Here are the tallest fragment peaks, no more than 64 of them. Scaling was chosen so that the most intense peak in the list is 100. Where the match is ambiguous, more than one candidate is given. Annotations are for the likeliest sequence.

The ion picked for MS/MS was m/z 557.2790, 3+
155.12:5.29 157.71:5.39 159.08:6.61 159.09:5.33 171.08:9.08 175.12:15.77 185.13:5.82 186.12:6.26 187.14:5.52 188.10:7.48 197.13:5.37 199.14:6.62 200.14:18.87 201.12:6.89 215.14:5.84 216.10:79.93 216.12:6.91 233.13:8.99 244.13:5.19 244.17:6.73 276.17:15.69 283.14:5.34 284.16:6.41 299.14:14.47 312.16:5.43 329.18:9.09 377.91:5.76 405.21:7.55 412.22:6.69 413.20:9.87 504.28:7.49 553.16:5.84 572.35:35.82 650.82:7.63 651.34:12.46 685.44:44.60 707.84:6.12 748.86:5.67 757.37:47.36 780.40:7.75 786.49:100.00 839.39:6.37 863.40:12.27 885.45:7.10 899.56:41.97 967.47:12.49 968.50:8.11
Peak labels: {"175.12": "y1", "276.17": "y2", "405.21": "y3", "504.28": "y4", "780.40": "y6", "707.84": "y11²⁺", "757.37": "y12²⁺", "244.13": "y4-NH3²⁺", "748.86": "y12-NH3²⁺"}
Top hit: GVVDRFSEEFVETR
P(correct): 0.99
Mods: none | Calculated monoisotopic mass: 1668.8107 Da | Matched intensity: 17% | Bonds covered: 7 of 13 | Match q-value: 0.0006 | Taxon: Mus musculus
Probably mixed in: TNITLANVIR/2 at m/z 557.83, with b2 216.10, b3 329.18, y5 572.35, y6 685.44, y7 786.49, y8 899.56

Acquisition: The biological source of the sample is Mus musculus. The enzyme used for digestion was trypsin. Recorded with HCD fragmentation (instrument: Orbitrap Exploris 480).